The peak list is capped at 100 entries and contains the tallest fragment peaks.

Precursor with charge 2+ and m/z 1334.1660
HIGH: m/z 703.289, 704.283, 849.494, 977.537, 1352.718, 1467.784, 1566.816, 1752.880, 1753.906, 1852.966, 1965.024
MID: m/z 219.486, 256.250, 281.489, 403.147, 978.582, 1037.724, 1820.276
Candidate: DSEASNVLVGEVDFLDQPFIAFVR 90%
Formula: C121H183N29O39; Calculated monoisotopic mass: 2666.3228 Da; Precursor error: -2.0 ppm; Share of listed intensity explained: 57%; Cleavages seen: 8 of 23; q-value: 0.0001; From protein: Electrogenic sodium bicarbonate cotransporter 4 (SLC4A5, Q9BY07); Location: 301-324; Organism: Homo sapiens; Order not shown by the fragments: D1-A4, S5-V7, L8-V9, G10-E11, F14-D16, P18-R24
Peak labels:
403.15  b4
703.29  b7
849.49  y7
977.54  y8
1352.72  y11
1467.78  y12
1566.82  y13
1752.88  y15
1965.02  y17

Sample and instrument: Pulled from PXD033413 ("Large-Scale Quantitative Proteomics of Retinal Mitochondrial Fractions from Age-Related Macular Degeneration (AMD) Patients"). Source species: Homo sapiens. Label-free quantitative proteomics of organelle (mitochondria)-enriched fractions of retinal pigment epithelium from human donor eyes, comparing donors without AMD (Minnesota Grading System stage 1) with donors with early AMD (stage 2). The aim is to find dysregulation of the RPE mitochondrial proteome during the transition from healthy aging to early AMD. Peptides were produced with trypsin as the protease. Spectrometer: Orbitrap Fusion Lumos.